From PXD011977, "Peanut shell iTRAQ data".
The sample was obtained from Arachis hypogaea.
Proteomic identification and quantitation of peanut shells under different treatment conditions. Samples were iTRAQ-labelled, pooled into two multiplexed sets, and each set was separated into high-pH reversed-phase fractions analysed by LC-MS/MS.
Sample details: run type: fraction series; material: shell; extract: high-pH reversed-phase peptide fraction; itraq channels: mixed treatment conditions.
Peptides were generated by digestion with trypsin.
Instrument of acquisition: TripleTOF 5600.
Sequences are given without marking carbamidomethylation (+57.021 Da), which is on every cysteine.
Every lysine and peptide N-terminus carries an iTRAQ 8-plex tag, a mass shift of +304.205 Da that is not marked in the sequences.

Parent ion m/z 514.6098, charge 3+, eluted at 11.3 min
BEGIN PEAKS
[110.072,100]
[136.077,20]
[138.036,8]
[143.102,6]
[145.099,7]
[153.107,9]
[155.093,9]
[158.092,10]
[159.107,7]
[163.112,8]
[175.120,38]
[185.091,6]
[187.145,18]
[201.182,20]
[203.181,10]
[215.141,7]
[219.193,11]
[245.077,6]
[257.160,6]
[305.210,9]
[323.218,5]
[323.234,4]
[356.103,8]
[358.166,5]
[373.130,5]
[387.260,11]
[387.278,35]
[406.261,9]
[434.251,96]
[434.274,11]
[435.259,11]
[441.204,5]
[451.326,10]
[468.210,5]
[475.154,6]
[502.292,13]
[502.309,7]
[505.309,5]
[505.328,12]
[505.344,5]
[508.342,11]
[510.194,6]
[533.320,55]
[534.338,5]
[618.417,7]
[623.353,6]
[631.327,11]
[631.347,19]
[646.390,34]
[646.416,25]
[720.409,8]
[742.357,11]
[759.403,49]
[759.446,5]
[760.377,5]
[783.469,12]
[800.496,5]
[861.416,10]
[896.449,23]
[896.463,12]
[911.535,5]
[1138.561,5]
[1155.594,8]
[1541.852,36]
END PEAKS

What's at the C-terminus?
Arginine (R)

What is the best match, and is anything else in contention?
EVLHQEDLVR
Probability correct: 99%
Next best: none close

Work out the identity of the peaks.
y1 = 175.120, y3 = 387.278, y4 = 502.292, y5 = 631.347, y6 = 759.403, y7 = 896.463, b1 = 434.251, b2 = 533.320, b3 = 646.416, b4 = 783.469, b5 = 911.535, b7 = 1155.594, y1-17 = 158.092, y2-17 = 257.160, b7-17 = 1138.561, a1 = 406.261, a2 = 505.328, a3 = 618.417, int ED = 245.077, int HQED = 510.194, imm(H) = 110.072